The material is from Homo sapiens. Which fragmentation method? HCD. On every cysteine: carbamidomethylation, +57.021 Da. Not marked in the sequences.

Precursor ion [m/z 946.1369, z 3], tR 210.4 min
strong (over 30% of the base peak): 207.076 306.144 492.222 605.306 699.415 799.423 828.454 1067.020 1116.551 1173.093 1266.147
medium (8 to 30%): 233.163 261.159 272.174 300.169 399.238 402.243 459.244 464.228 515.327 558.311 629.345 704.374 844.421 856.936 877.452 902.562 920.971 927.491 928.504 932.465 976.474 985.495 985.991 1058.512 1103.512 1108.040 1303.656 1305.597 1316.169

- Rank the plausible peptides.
  * [Carbamyl]-YVWLVYEQDRPLKCDEPILSNR (0.99)

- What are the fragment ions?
  y6	699.415
y7	828.454
y9	1103.512
y13(2+)	799.423
y14(2+)	856.936
y15(2+)	920.971
y16(2+)	985.495
y17(2+)	1067.020
y18(2+)	1116.551
y19(2+)	1173.093
y20(3+)	844.421
y21(3+)	877.452
b1	207.076
b2	306.144
b3	492.222
b4	605.306
b5	704.374
y16-18(2+)	976.474
y17-17(2+)	1058.512
y18-17(2+)	1108.040
a3	464.228
WL-28 internal	272.174
WL internal	300.169
VWL internal	399.238
y16(2+) M+1	985.991